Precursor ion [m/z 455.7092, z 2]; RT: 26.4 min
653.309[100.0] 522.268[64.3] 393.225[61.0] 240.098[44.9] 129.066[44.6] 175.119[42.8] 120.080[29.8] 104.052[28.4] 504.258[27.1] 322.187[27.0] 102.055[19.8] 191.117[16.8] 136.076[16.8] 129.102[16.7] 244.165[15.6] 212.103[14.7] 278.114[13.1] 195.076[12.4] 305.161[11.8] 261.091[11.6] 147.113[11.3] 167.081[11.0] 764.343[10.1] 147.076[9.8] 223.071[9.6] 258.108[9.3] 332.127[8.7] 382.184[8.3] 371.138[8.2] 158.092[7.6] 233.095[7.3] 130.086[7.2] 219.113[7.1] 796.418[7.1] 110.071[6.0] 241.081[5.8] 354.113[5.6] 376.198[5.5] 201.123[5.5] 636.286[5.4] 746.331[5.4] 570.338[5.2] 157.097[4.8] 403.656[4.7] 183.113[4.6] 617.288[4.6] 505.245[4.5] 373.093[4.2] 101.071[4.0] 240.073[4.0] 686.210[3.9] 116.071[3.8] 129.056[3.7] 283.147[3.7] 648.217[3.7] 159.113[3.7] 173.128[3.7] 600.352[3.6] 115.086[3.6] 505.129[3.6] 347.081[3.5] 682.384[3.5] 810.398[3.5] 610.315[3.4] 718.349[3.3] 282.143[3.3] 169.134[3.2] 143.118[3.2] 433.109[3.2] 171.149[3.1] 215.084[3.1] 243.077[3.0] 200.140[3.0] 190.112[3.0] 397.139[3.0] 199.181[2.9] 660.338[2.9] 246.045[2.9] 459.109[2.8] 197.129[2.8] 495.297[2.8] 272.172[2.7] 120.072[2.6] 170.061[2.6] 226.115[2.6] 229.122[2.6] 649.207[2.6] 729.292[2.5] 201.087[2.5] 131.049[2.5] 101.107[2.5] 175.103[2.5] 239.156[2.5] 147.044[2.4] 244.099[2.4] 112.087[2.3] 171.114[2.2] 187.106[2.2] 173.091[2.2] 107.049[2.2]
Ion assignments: 175.119 y1 +R, 322.187 y2 +F, 393.225 y3 +A, 522.268 y4 +E, 653.309 y5 +M, 258.108 b2 +QE, 158.092 y1-NH3, 305.161 y2-NH3, 376.198 y3-NH3, 504.258 y4-H2O, 505.245 y4-NH3, 636.286 y5-NH3, 764.343 y6-H2O, 240.098 b2-H2O, 241.081 b2-NH3, 371.138 b3-H2O, 101.071 a1, 173.091 internal EA-CO, 191.117 internal AF-CO, 201.087 internal EA, 219.113 internal AF, 233.095 internal EM-CO, 261.091 internal EM, 332.127 internal MEA, 102.055 Imm-E, 104.052 Imm-M, 112.087 Imm-R-NH3, 120.080 Imm-F
Proposed peptide: QEMEAFR (firm, 99%)
Chemical formula: C38H59N11O13S
Calculated monoisotopic mass: 909.4015 Da
Error: +2.6 ppm
Matched intensity: 59%
Cleavages seen: 5 of 6

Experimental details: enzyme=trypsin. Note that the instrument was Orbitrap Fusion Lumos.